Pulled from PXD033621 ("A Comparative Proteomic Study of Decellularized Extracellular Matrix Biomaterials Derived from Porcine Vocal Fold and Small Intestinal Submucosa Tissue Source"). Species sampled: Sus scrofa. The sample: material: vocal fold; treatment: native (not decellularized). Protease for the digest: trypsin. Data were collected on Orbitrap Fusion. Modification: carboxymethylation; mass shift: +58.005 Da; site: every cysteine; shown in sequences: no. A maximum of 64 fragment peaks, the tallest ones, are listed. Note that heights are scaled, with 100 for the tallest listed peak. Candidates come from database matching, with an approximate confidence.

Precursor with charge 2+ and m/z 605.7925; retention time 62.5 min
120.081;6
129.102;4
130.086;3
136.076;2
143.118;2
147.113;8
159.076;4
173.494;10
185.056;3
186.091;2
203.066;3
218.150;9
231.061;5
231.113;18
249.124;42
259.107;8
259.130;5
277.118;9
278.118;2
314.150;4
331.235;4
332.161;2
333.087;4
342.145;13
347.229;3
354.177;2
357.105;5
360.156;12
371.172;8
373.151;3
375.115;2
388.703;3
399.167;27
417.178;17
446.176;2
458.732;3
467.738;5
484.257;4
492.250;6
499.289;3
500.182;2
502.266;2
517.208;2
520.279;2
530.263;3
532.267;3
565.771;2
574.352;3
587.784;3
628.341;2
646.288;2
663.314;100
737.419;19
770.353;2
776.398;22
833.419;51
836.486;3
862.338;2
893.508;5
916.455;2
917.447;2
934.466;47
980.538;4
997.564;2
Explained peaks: 147.113 -> y1 +K, 218.150 -> y2 +A, 331.235 -> y3 +L, 492.250 -> y4 +C, 663.314 -> y6 +GN, 332.161 -> y6^2+, 776.398 -> y7 +L, 388.703 -> y7^2+, 833.419 -> y8 +G, 934.466 -> y9 +T, 467.738 -> y9^2+, 277.118 -> b2 +EF, 129.102 -> y1-18, 130.086 -> y1-17, 646.288 -> y6-17, 916.455 -> y9-18, 917.447 -> y9-17, 458.732 -> y9-18^2+, 532.267 -> y10-18^2+, 259.107 -> b2-18, 360.156 -> b3-18, 417.178 -> b4-18, 530.263 -> b5-18, 862.338 -> b8-18, 249.124 -> a2, 159.076 -> int(TG), 333.087 -> int(GNC), 120.081 -> F immonium
Rank 1: EFTGLGNCLAK, probability 0.99
Chemical formula: C52H83N13O18S
Monoisotopic mass: 1209.5700 Da
Explained intensity: 68%
Cleavages seen: 8 of 10
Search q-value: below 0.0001
Protein: ADP/ATP translocase (SLC25A4, A0A4X1VRN7)
Residues: 153-163
Protein's organism: Sus scrofa
Neutral mass: 1209.570 Da
Probable co-eluting peptide: DDSGVYNISLK [z=2] - 231.061 -> b2, 347.229 -> y3, 375.115 -> b4, 737.419 -> y6, 836.486 -> y7, 893.508 -> y8, 980.538 -> y9